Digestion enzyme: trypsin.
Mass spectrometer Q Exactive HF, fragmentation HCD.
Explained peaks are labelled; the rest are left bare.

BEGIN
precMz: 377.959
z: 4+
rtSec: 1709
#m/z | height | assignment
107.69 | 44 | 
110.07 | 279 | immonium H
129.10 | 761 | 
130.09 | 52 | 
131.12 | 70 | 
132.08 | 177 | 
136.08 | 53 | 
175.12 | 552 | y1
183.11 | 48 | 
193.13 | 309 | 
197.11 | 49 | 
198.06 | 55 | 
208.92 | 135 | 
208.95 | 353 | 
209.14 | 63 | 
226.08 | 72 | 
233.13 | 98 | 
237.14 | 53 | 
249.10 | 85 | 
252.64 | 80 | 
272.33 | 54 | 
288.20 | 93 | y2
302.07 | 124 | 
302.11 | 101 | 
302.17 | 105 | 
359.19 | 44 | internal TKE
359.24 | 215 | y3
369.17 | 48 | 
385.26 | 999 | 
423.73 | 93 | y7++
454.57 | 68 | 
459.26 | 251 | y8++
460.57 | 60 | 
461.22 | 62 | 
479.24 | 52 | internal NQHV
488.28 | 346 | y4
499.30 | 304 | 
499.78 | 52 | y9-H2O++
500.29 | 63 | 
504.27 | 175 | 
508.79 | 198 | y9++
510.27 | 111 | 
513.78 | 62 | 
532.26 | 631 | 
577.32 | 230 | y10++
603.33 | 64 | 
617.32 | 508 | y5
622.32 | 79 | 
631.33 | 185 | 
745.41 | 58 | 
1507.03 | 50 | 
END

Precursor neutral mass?
1507.807 Da, obtained as 4 × (m/z − 1.00728).

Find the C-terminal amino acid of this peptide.
Arginine, i.e. R.

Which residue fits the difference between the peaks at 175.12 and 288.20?
That is a gap of 113.08, so it matches leucine or isoleucine (L/I) (residue mass 113.08).

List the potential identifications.
LNQHVATKEEAIR (high)